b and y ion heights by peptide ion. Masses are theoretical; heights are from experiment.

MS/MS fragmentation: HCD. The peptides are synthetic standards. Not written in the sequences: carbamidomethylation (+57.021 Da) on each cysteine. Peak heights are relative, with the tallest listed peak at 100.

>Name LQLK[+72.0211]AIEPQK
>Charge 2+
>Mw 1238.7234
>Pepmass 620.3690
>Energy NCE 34
mass,Intensity,ion
147.113,39,y1
242.150,73,b2
275.171,6,y2
355.234,9,b3
372.224,100,y3
443.256,3,y7²⁺
501.267,12,y4
563.827,3,y9²⁺
614.351,11,y5
626.387,3,b5
685.388,44,y6
885.504,34,y7
998.588,53,y8
1126.647,3,y9

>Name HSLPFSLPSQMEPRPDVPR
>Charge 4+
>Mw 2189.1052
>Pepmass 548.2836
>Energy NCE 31
mass,Intensity,ion
175.119,9,y1
186.124,1,y3²⁺
218.121,2,b4²⁺
225.098,10,b2
243.637,1,y4²⁺
272.172,19,y2
291.655,1,b5²⁺
335.171,3,b6²⁺
338.182,27,b3
371.240,20,y3
418.741,19,y7²⁺
435.235,1,b4
470.238,33,y12³⁺
483.262,6,y8²⁺
483.756,2,b9²⁺
548.782,43,y9²⁺
582.303,3,b5
583.320,3,y5
612.811,6,y10²⁺
613.305,13,b11²⁺
640.321,1,b17³⁺
656.327,27,y11²⁺
669.336,26,b6
704.854,100,y12²⁺
726.353,1,b13²⁺
761.396,1,y13²⁺
782.420,8,b7
804.912,1,y14²⁺
836.474,1,y7
878.446,2,y15²⁺
966.504,2,b9

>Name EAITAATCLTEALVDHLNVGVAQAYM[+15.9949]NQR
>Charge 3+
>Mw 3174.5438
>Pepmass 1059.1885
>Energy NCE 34
mass,Intensity,ion
175.119,84,y1
201.087,100,b2
314.171,34,b3
415.219,20,b4
486.256,23,b5
557.293,18,b6
727.319,21,y5
798.356,16,y6
926.415,24,y7
931.455,39,b9
997.452,50,y8
1153.542,81,y10
1252.610,27,y11
1366.653,50,y12

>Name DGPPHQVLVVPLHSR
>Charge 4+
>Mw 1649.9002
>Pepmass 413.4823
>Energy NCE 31
mass,Intensity,ion
173.056,9,b2
175.119,13,y1
200.109,12,y3²⁺
236.810,1,y6³⁺
256.651,2,y4²⁺
262.151,6,y2
270.108,3,b3
305.177,58,y5²⁺
316.643,1,b6²⁺
354.711,16,y6²⁺
366.177,1,b7²⁺
399.210,21,y3
404.245,7,y7²⁺
422.719,1,b8²⁺
460.787,3,y8²⁺
461.274,9,y12³⁺
493.625,1,y13³⁺
504.220,1,b5
510.322,1,y9²⁺
512.294,10,y4
574.351,1,y10²⁺
609.347,100,y5
632.279,2,b6
642.880,2,y11²⁺
708.415,10,y6
731.347,1,b7
807.484,4,y7
844.431,1,b8
920.568,1,y8
943.500,1,b9
1019.636,1,y9

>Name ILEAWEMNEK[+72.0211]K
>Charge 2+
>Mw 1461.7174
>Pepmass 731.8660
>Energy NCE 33
mass,Intensity,ion
147.113,22,y1
227.175,100,b2
347.229,50,y2
356.218,36,b3
427.255,5,b4
476.271,18,y3
590.314,35,y4
613.334,4,b5
721.355,61,y5
850.398,72,y6
1036.477,68,y7
1107.514,74,y8
1236.557,87,y9
1349.641,21,y10

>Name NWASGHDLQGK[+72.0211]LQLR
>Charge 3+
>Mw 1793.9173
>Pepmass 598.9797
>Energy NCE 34
mass,Intensity,ion
175.119,26,y1
265.176,1,y4²⁺
288.203,15,y2
301.130,21,b2
365.235,1,y5²⁺
372.167,8,b3
416.262,29,y3
514.317,2,y8²⁺
516.220,1,b5
529.346,50,y4
640.359,18,y10²⁺
668.870,9,y11²⁺
712.386,18,y12²⁺
729.462,14,y5
747.905,51,y13²⁺
768.306,2,b7
786.483,100,y6
840.944,4,y14²⁺
881.390,3,b8
914.542,56,y7
1027.626,39,y8
1066.470,4,b10
1142.653,49,y9
1279.712,1,y10
1336.733,1,y11
1423.765,1,y12

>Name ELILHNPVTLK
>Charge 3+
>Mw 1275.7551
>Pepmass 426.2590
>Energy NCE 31
mass,Intensity,ion
130.602,1,y2²⁺
147.113,87,y1
181.126,1,y3²⁺
243.134,12,b2
260.197,22,y2
279.186,29,y5²⁺
336.208,3,y6²⁺
361.245,67,y3
404.737,100,y7²⁺
460.313,7,y4
461.279,73,y8²⁺
469.302,1,b4
517.821,27,y9²⁺
557.366,49,y5
574.364,1,y10²⁺
671.409,50,y6
720.404,1,b6
808.468,20,y7
921.552,2,y8

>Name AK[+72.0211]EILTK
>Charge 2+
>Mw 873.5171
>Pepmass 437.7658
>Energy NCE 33
mass,Intensity,ion
147.113,52,y1
248.160,100,y2
272.160,57,b2
361.245,57,y3
401.203,49,b3
402.247,19,y6²⁺
474.329,32,y4
514.287,11,b4
603.371,87,y5
803.487,28,y6